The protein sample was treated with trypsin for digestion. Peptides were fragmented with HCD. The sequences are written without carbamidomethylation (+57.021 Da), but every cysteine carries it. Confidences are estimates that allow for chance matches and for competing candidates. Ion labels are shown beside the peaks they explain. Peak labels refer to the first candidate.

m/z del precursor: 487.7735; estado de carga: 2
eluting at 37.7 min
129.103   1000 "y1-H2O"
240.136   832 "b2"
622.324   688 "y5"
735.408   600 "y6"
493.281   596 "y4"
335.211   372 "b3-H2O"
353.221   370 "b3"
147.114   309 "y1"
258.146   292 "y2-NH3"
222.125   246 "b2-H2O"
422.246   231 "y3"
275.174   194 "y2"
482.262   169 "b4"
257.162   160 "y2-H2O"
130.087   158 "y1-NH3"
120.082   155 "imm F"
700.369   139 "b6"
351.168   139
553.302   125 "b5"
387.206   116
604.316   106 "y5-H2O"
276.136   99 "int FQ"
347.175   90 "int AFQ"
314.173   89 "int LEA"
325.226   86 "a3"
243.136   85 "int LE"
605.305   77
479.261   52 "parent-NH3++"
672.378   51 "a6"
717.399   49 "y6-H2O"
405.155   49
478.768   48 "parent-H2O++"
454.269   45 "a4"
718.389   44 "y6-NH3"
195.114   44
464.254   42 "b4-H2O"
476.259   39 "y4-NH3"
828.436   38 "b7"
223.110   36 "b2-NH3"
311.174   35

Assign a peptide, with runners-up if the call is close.
(-17.03)-QKLEAFQK (99%)

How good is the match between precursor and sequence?
The calculated m/z equals 487.7689; accordingly, the error equals +9.4 ppm.